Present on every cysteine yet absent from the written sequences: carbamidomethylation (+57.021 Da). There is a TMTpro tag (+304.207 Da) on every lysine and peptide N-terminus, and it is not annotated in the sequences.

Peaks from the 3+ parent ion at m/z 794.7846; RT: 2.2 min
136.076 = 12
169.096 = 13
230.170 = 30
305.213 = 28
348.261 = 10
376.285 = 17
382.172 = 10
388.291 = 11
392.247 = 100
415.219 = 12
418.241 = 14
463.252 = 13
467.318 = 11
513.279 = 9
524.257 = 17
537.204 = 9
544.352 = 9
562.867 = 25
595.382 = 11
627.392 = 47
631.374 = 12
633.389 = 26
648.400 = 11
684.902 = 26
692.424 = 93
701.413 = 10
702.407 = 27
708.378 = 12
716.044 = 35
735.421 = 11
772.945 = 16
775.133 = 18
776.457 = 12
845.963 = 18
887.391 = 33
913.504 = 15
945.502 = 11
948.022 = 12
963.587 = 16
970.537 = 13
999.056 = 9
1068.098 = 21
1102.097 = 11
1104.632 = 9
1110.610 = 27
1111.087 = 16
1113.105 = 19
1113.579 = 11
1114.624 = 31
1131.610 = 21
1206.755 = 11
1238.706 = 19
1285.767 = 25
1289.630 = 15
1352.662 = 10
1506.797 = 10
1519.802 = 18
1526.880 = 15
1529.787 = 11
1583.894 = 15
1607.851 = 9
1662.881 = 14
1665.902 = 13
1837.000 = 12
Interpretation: SPAAAPGGTDEKPSGK
Chance of being right: 99%
Chemical formula: C85[13C]21H175N21[15N]6O33
Source protein: 26S proteasome non-ATPase regulatory subunit 2 (PSMD2, Q13200)
Residues: 16-31
Species: Homo sapiens
Observed mass: 2381.332 Da
Cleavage: one end was not made by the enzyme
Order not fixed by the main ion series: P2-A4, S14-K16
Explained peaks: 392.25 b1; 692.42 y4; 627.39 y6(2+); 305.21 tag ion; 702.41 b5; 684.90 y7(2+); 562.87 y5(2+); 845.96 b12(2+); 1526.88 y9; 1583.89 y10; 913.50 b8; 631.37 b4; 735.42 y8(2+); 595.38 y3

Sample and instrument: Derived from Homo sapiens. The sample: run type: fraction series; material: spinal cord tissue; extract: high-pH reversed-phase peptide fraction; fraction: 86. Cleavage enzyme: trypsin. Instrument = Orbitrap Astral; fragmentation = HCD.